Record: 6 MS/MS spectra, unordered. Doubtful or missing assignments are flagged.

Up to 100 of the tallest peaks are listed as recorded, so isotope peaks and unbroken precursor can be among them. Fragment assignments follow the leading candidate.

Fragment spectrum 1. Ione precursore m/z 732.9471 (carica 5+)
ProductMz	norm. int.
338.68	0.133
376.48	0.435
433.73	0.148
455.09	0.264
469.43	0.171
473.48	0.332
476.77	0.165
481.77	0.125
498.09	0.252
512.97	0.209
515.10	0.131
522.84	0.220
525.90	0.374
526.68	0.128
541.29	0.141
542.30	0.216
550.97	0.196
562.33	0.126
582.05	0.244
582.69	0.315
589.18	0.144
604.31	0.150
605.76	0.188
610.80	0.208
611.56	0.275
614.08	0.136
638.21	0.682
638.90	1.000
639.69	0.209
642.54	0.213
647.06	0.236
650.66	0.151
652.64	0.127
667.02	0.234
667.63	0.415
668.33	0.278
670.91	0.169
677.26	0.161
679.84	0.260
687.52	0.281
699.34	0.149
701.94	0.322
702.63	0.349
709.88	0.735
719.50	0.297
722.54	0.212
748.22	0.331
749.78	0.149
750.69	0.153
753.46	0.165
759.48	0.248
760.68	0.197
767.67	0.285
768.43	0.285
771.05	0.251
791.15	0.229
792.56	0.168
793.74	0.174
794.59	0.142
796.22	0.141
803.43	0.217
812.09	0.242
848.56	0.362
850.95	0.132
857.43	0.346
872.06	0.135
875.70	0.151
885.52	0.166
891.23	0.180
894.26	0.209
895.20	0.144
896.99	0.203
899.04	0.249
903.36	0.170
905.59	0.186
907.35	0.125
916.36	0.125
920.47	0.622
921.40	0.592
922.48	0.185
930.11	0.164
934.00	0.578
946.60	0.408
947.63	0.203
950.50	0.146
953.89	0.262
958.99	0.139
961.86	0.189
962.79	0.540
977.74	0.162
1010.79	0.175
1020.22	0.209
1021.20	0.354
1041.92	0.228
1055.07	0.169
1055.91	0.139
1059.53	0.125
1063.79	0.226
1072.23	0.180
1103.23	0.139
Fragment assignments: none
Possible sequences: none found

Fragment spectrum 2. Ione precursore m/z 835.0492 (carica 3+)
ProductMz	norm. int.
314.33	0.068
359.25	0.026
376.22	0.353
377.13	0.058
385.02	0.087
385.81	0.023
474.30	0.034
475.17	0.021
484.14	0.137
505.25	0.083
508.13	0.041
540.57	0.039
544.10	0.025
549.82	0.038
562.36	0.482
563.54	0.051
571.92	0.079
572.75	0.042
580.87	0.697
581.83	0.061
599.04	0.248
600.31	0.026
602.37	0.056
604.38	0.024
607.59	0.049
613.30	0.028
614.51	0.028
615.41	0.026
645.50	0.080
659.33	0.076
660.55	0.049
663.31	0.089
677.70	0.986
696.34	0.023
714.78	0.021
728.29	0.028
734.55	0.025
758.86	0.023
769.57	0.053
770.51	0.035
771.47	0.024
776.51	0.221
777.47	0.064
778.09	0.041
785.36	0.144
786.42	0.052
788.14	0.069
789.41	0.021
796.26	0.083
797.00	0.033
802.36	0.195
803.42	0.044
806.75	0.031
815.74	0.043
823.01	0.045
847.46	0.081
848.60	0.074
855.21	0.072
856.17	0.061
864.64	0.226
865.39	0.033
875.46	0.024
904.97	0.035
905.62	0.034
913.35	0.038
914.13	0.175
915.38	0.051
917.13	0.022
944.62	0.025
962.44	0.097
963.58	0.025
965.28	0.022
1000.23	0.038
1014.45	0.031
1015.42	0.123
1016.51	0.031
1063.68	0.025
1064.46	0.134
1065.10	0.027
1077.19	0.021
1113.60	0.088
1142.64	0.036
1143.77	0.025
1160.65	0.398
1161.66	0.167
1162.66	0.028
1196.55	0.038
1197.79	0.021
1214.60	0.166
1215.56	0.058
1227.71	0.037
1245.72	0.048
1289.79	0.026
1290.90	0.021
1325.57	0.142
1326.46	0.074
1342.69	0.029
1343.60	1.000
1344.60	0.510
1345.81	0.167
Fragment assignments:
1343.60,b11
580.87,y9^2+
1344.60,b11 M+1
562.36,y3
1160.65,y9
376.22,y1
599.04,b10-18^2+
864.64,b15^2+
776.51,y5
802.36,p-98^3+
914.13,b16^2+
1161.66,y9 M+1
1214.60,b10
1325.57,b11-18
962.44,b8
663.31,b11-18^2+
505.25,y2
847.46,y6 or a7
1326.46,b11-18 M+1
777.47,y5 M+1
1215.56,b10 M+1
377.13,y1 M+1
602.37,b4
563.54,y3 M+1
1196.55,b10-18
1142.64,y9-18
474.30,b2
1342.69,b12-98
359.25,b1
963.58,b8 M+1
1063.68,y8
1143.77,y9-18 M+1
875.46,b7
Possible sequences:
#1 [TMT6plex]-EN[Deamidated]GAADSSAT[Phospho]EPTDAVDGEK[TMT6plex] - 90%
Matched intensity: 59% | Backbone bonds with an ion: 13 of 19 | From protein: Anon1A4 (Df31, O16043) | Taxon: Drosophila melanogaster

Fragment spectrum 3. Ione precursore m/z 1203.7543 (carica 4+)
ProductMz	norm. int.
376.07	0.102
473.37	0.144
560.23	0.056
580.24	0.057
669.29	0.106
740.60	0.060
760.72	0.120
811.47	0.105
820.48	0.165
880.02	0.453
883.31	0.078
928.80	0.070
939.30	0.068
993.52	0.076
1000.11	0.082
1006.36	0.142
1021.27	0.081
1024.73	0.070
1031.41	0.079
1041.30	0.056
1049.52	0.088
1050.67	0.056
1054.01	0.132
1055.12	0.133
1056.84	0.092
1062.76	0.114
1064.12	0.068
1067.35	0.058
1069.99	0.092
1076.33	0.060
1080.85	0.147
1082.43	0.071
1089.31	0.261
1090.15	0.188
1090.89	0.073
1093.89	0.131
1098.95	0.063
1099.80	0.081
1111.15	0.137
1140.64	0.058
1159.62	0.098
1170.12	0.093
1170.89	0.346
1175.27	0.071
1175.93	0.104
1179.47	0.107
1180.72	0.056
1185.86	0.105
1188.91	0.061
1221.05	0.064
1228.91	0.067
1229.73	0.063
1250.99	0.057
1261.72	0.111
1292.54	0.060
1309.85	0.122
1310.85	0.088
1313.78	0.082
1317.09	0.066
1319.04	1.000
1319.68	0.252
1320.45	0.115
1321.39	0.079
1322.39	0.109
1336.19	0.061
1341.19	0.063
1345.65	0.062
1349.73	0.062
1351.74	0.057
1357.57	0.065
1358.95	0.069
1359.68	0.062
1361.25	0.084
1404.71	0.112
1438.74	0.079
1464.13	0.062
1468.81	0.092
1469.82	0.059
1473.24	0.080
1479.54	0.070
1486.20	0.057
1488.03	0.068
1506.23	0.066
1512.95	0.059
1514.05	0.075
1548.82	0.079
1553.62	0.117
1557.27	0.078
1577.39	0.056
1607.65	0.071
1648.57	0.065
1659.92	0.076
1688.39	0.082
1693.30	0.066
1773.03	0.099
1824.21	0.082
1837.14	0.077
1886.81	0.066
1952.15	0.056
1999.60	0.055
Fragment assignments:
1319.04,y20^2+
820.48,b5
1309.85,y20-18^2+
1062.76,y15^2+
811.47,b12-98^2+
376.07,y1
1170.12,y17^2+
1688.39,y26^2+
1336.19,b21-18^2+
Possible sequences:
#1 [TMT6plex]-DDFNVDDEEEDS[Phospho]DDNIPSLSQNDEDDEEGGEGDK[TMT6plex]EK[TMT6plex] - 40%
#2 [TMT6plex]-DDFNVDDEEEDSDDNIPS[Phospho]LSQNDEDDEEGGEGDK[TMT6plex]EK[TMT6plex] - 5%

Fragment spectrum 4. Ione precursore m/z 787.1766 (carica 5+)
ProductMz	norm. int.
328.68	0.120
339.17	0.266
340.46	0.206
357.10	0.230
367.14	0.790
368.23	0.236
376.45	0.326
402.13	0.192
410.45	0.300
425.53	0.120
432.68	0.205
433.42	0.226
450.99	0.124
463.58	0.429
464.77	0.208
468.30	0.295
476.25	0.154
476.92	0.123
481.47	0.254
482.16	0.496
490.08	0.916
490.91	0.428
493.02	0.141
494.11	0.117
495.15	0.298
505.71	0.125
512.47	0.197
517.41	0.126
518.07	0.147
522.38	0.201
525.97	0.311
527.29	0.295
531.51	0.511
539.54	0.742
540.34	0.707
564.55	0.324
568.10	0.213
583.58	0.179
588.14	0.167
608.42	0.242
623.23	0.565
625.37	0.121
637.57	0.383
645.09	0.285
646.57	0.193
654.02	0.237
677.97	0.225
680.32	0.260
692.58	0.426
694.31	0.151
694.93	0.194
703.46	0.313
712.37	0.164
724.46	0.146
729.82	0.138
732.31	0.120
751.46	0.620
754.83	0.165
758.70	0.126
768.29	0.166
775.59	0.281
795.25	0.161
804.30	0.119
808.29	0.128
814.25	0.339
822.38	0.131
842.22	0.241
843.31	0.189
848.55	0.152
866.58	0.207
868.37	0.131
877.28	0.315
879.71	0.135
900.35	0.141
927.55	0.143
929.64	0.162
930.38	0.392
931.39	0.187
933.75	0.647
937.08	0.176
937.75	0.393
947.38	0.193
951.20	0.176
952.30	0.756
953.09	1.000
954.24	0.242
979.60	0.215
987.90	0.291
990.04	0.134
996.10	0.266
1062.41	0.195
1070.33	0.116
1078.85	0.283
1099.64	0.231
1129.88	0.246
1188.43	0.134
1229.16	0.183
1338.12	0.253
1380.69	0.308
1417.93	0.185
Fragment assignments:
952.30,y26^3+
751.46,b4
463.58,y2
692.58,y4
930.38,y14^2+
376.45,y1
564.55,y3
1078.85,b7
433.42,b5^2+
979.60,b6
937.08,b17^2+
848.55,b5-17
Possible sequences:
#1 [TMT6plex]-HQQQNNVGGN[Deamidated]VSGGAGHSNGNNDENTWHVQTSK[TMT6plex] - 20%
#2 [TMT6plex]-HQQQNNVGGNVSGGAGHSN[Deamidated]GNNDENTWHVQTSK[TMT6plex] - 15%
#3 [TMT6plex]-HQQQNN[Deamidated]VGGNVSGGAGHSNGNNDENTWHVQTSK[TMT6plex] - 5%
#4 [TMT6plex]-HQQQN[Deamidated]NVGGNVSGGAGHSNGNNDENTWHVQTSK[TMT6plex] - 5%

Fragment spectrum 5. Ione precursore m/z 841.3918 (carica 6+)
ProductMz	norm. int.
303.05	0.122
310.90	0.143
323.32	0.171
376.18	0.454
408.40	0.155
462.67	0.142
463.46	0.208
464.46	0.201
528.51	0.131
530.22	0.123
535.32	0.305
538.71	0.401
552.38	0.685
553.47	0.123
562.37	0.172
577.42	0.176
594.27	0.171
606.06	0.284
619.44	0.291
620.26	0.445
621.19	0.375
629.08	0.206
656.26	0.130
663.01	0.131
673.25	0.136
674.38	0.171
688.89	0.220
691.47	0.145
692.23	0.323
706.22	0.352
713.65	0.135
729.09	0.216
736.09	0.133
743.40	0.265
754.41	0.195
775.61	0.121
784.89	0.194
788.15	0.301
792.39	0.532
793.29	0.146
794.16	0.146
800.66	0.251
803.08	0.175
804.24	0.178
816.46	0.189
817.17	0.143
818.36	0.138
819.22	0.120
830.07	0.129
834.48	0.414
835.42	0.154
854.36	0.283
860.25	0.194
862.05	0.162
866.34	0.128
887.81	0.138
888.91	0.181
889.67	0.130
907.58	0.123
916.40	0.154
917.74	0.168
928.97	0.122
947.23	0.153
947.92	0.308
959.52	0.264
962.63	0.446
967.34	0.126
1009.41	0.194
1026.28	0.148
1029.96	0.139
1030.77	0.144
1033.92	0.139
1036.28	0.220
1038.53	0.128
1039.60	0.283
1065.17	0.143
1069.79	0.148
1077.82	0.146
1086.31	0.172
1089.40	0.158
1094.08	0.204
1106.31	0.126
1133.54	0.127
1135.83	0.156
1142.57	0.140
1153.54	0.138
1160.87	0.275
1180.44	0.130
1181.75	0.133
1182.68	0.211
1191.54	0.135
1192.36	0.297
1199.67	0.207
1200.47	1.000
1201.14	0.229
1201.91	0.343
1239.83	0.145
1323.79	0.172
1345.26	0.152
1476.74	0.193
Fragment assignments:
1200.47,b18^2+
792.39,y5
376.18,y1
962.63,b6
620.26,b8^2+
834.48,b5
706.22,b4
619.44,b3
463.46,y2 or a2
816.46,b5-18
577.42,y3
674.38,y4-17
835.42,b5 M+1
793.29,y5 M+1
691.47,y4
907.58,y6
Possible sequences:
#1 [TMT6plex]-FNQSQQNYESSSYVNHQQPPQTQPQQM[Oxidation]QQQSNTN[Deamidated]TNNSK[TMT6plex] - 35%
#2 [TMT6plex]-FNQSQQNYESSSYVN[Deamidated]HQQPPQTQPQQM[Oxidation]QQQSNTNTNNSK[TMT6plex] - 15%
#3 [TMT6plex]-FNQSQQNYESSSYVNHQQPPQTQPQQM[Oxidation]QQQSN[Deamidated]TNTNNSK[TMT6plex] - 5%
#4 [TMT6plex]-FNQSQQNYESSSYVNHQQ[Deamidated]PPQTQPQQM[Oxidation]QQQSNTNTNNSK[TMT6plex] - 5%

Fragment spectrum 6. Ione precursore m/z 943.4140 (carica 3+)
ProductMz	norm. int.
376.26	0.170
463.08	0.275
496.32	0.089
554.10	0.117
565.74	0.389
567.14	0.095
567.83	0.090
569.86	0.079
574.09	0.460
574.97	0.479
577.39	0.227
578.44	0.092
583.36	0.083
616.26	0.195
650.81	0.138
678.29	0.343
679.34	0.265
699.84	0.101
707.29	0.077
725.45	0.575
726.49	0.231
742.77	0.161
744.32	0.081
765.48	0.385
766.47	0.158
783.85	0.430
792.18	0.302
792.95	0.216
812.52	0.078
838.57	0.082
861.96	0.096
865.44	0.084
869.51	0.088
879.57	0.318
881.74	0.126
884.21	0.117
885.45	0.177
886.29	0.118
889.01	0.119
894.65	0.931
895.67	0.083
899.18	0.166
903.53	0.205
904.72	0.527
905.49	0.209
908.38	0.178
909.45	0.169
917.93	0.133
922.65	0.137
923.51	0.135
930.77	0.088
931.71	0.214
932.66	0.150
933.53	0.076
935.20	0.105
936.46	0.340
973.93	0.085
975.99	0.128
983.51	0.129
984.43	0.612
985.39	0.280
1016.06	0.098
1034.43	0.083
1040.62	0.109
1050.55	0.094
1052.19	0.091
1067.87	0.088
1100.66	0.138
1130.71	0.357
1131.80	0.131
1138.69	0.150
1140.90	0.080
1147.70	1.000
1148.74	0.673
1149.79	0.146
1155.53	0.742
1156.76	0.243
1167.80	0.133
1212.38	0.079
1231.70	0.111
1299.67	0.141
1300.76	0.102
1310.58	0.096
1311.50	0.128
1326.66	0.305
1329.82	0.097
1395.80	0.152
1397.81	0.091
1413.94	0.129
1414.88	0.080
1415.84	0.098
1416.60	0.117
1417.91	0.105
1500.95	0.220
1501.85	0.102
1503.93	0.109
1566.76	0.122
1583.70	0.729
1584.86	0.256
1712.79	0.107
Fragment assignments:
1147.70,y9
894.65,y15^2+
1155.53,b10
1583.70,b15-98
1148.74,y9 M+1
725.45,b5
765.48,y5
678.29,y4
936.46,y7
879.57,y6
1326.66,b12
792.18,b15-98^2+
1584.86,b15-98 M+1
726.49,b5 M+1
577.39,y3
931.71,y17-98^2+
376.26,y1
766.47,y5 M+1
1138.69,y21^2+
983.51,b8 or b19-98^2+
1231.70,y10-17
1040.62,b9
1415.84,y11
1050.55,y8
496.32,b2
869.51,b7
1212.38,b11
812.52,b6
Possible sequences:
#1 [TMT6plex]-EHGGDSGNGN[Deamidated]GNSS[Phospho]TPNGNSTNSK[TMT6plex] - 45%
#2 [TMT6plex]-EHGGDSGN[Deamidated]GNGNSS[Phospho]TPNGNSTNSK[TMT6plex] - 45%
From protein: DET1- and DDB1-associated protein 1 (CG6537, Q8IP73) | Taxon: Drosophila melanogaster

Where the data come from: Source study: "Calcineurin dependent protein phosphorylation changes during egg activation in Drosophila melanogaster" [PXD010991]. The sample under study is from Drosophila melanogaster. 500-600 oocytes or eggs homogenized, alkylated, acetone-precipitated, trypsin digested, TMT10plex labelled, pooled; high-pH reversed-phase fractionation or TiO2 phosphopeptide enrichment; nanoLC C18 on Orbitrap Fusion, HCD MS2 (global) or MSA SPS-MS3 / neutral-loss-triggered MS3 (phospho). Experimental condition: material: mature oocytes and activated unfertilized eggs (mixed in TMT set); extract: global proteome (high-pH reversed-phase fractions combined); mixed conditions: control and calcineurin-perturbed germline, oocyte and activated egg. Protein cleavage by trypsin. Acquisition was done on Orbitrap Fusion. Fragment masses are of low resolution, good to about 0.5 m/z.